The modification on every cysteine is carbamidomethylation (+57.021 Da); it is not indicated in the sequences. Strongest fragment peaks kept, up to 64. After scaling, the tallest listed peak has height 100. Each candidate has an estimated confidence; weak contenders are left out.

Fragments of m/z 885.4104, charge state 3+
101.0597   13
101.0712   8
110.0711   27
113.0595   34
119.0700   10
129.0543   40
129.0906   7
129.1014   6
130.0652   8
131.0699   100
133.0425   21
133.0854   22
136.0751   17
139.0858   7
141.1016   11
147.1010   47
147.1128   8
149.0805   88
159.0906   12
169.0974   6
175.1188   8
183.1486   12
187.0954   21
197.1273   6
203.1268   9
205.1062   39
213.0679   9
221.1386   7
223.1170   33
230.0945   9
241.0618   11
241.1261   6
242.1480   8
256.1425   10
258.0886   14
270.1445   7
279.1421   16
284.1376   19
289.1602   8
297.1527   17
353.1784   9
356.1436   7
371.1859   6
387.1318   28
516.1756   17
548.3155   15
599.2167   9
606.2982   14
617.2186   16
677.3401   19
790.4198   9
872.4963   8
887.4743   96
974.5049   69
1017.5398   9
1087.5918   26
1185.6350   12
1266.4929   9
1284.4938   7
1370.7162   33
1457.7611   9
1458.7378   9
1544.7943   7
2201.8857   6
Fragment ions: {"imm(H)": 110.0711, "a1": 133.0425, "imm(W)": 159.0906, "y1": 175.1188, "a2": 230.0945, "b2": 258.0886, "y3": 289.1602, "internal-PEE": 356.1436, "b3": 387.1318, "b4": 516.1756, "b5-H2O": 599.2167, "y6": 606.2982, "b5": 617.2186, "y7": 677.3401, "y8": 790.4198, "y9": 887.4743, "y10": 974.5049, "y11": 1087.5918, "b11-H2O": 1266.4929, "b11": 1284.4938, "y13": 1370.7162, "y14": 1457.7611, "y15": 1544.7943}
Hits:
#1 CPEETPVCHSSPWLSPLASMVGGR (confidence 99%)
Mods: only the fixed ones
Chemical formula: C113H176N32O36S3
Calculated mass: 2653.2087 Da
Precursor mass error: +0.2 ppm
Matched intensity: 39%
Protein's organism: Homo sapiens
Stretches of unproven order: C1-P2, P6-H9, P12-W13, S19-V21

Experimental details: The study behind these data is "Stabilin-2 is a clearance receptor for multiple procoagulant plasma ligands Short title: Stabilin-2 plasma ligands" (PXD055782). The sample comes from Homo sapiens. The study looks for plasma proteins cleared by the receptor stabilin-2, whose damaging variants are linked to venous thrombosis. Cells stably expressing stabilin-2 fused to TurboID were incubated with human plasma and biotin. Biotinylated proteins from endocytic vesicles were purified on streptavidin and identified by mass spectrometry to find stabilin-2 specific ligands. Sample details: material: cultured cells incubated with human plasma; treatment: human plasma and biotin (TurboID proximity labeling); extract: streptavidin pull-down of biotinylated proteins. Digestion of the proteins employed trypsin. Setup: Q Exactive, HCD.